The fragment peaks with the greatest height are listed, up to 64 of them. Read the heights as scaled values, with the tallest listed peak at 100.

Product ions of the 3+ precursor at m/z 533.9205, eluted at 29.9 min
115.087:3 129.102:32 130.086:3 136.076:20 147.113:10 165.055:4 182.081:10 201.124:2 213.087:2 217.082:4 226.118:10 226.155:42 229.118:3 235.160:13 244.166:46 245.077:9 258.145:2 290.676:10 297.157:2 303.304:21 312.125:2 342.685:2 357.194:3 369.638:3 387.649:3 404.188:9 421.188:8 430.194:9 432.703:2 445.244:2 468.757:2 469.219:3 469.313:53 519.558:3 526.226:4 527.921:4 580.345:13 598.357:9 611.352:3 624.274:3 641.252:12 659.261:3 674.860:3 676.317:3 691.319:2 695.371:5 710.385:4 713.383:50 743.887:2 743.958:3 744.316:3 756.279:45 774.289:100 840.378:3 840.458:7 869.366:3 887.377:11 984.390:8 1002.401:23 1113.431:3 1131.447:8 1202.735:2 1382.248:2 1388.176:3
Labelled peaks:
b6	774.289
y4	469.313
y6	713.383
y2	244.166
b6-H2O	756.279
y2-H2O	226.155
y1-H2O	129.102
b8	1002.401
y4++	235.160
y5-H2O	580.345
b5-H2O	641.252
b7	887.377
y5-H2O++	290.676
y1	147.113
y5	598.357
internal-ED	245.077
b8-H2O	984.390
b9	1131.447
y6-H2O	695.371
internal-ED-CO	217.082
precursor-H2O+++	527.921
b4-H2O	526.226
y1-NH3	130.086
b7-H2O	869.366
internal-DI	229.118
b6++	387.649
b5	659.261
y6++	357.194
b9-H2O	1113.431
internal-DI-CO	201.124
Sequences that fit:
1. EEREDDIDEPKPK (99%)
Elemental formula: C66H106N18O28 | Explained intensity: 77% | Cleavages seen: 7 of 12 | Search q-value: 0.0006 | Protein's organism: Mus musculus | Neutral mass: 1598.740 Da

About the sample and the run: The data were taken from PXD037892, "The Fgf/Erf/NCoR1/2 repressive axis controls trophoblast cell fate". Organism of origin: Mus musculus. Sample details: strain: TSGFP trophoblast stem cell line; material: trophoblast stem cells; genotype: Tbl1x-3xFlag overexpression; treatment: PD0325901; dose: 3 µM; extract: anti-FLAG co-immunoprecipitation of nuclear extract, on-bead digest; method: Q Exactive HF. Cleavage enzyme: trypsin. Dissociation method: HCD.